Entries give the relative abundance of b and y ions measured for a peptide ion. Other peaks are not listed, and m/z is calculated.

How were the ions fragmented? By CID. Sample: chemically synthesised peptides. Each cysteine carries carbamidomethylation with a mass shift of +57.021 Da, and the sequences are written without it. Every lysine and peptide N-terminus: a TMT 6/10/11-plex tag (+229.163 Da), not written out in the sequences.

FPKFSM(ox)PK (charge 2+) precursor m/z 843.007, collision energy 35
x:376.276, rel:5, id:y1
x:377.239, rel:42, id:b1
x:473.328, rel:53, id:y2
x:474.291, rel:12, id:b2
x:533.328, rel:2, id:b5++
x:606.846, rel:6, id:b6++
x:620.364, rel:3, id:y3
x:654.891, rel:100, id:y7++
x:707.396, rel:6, id:y4
x:831.549, rel:8, id:b3
x:854.464, rel:5, id:y5
x:978.618, rel:11, id:b4
x:1065.650, rel:9, id:b5
x:1212.685, rel:23, id:b6
x:1308.775, rel:42, id:y7
x:1309.738, rel:30, id:b7

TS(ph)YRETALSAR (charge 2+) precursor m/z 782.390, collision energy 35
x:246.156, rel:11, id:y2
x:259.158, rel:4, id:y5++
x:331.218, rel:22, id:b1
x:333.188, rel:13, id:y3
x:374.203, rel:7, id:y7++
x:446.272, rel:14, id:y4
x:452.254, rel:6, id:y8++
x:473.715, rel:31, id:b5++
x:498.216, rel:20, id:b2
x:517.309, rel:59, id:y5
x:524.239, rel:9, id:b6++
x:533.786, rel:7, id:y9++
x:616.300, rel:6, id:b8++
x:617.285, rel:27, id:y10++
x:618.357, rel:96, id:y6
x:659.816, rel:18, id:b9++
x:661.280, rel:15, id:b3
x:695.334, rel:36, id:b10++
x:747.400, rel:79, id:y7
x:817.381, rel:7, id:b4
x:903.501, rel:20, id:y8
x:946.423, rel:44, id:b5
x:1047.471, rel:15, id:b6
x:1066.564, rel:100, id:y9
x:1118.508, rel:49, id:b7
x:1231.592, rel:22, id:b8
x:1233.562, rel:21, id:y10
x:1318.624, rel:8, id:b9
x:1389.661, rel:26, id:b10

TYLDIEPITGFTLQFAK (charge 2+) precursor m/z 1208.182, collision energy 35
x:376.276, rel:5, id:y1
x:447.313, rel:5, id:y2
x:494.281, rel:9, id:b2
x:594.381, rel:10, id:y3
x:607.365, rel:13, id:b3
x:677.900, rel:3, id:y10++
x:722.440, rel:100, id:y4
x:726.427, rel:3, id:y11++
x:835.524, rel:47, id:y5
x:936.572, rel:30, id:y6
x:964.519, rel:91, id:b6
x:1043.077, rel:8, id:y16++
x:1061.572, rel:8, id:b7
x:1083.640, rel:9, id:y7
x:1140.661, rel:23, id:y8
x:1174.656, rel:14, id:b8
x:1241.709, rel:23, id:y9
x:1275.703, rel:7, id:b9
x:1332.725, rel:4, id:b10
x:1354.793, rel:4, id:y10
x:1451.846, rel:85, id:y11
x:1479.793, rel:4, id:b11
x:1580.889, rel:26, id:y12
x:1693.973, rel:29, id:y13
x:1809.000, rel:6, id:y14
x:1821.984, rel:6, id:b14
x:1922.084, rel:4, id:y15
x:1969.052, rel:3, id:b15

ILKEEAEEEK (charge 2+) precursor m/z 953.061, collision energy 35
x:343.254, rel:18, id:b1
x:376.276, rel:51, id:y1
x:456.338, rel:18, id:b2
x:505.318, rel:47, id:y2
x:536.344, rel:6, id:b5++
x:571.863, rel:4, id:b6++
x:634.361, rel:70, id:y3
x:636.384, rel:12, id:b7++
x:700.906, rel:18, id:b8++
x:725.396, rel:26, id:y8++
x:763.404, rel:26, id:y4
x:765.427, rel:26, id:b9++
x:781.938, rel:100, id:y9++
x:813.596, rel:63, id:b3
x:834.441, rel:97, id:y5
x:942.639, rel:38, id:b4
x:963.483, rel:31, id:y6
x:1071.681, rel:82, id:b5
x:1092.526, rel:62, id:y7
x:1142.719, rel:30, id:b6
x:1271.761, rel:78, id:b7
x:1400.804, rel:66, id:b8
x:1449.784, rel:35, id:y8
x:1529.846, rel:65, id:b9
x:1562.868, rel:48, id:y9